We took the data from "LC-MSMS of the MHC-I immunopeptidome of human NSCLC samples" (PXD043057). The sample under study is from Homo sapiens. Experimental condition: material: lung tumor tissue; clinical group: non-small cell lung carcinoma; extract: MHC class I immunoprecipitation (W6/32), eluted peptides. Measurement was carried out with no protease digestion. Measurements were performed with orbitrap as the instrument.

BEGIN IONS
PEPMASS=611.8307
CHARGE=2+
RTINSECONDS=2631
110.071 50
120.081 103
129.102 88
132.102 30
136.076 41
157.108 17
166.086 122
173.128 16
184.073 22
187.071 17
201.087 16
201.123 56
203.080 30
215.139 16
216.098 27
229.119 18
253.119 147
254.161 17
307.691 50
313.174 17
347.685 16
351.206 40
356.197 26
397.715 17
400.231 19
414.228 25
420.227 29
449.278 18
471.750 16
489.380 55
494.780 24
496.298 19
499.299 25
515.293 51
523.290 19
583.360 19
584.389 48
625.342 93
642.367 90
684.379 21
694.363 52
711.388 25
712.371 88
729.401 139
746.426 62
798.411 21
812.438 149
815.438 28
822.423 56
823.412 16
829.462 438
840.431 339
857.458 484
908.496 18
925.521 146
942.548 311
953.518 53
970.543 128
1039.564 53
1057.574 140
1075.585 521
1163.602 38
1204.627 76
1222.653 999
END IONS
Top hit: RRLSESQLSF
Assignment confidence: almost certain
Mass error: +0.2 ppm
Backbone bonds with an ion: 5 of 9
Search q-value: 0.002
Neutral mass: 1221.647 Da
Peak labels: 120.081 [Imm-F] | 166.086 [y1] | 253.119 [y2] | 313.174 [b5-NH3(2+)] | 356.197 [b6-H2O(2+)] | 420.227 [b7-H2O(2+)] | 496.298 [b4-NH3] | 625.342 [b5-NH3] | 642.367 [b5] | 711.388 [b6-H2O] | 712.371 [b6-NH3] | 729.401 [b6] | 829.462 [a7] | 840.431 [b7-NH3] | 857.458 [b7] | 942.548 [a8] | 953.518 [b8-NH3] | 970.543 [b8] | 1039.564 [b9-H2O] | 1057.574 [b9] | 1222.653 [p]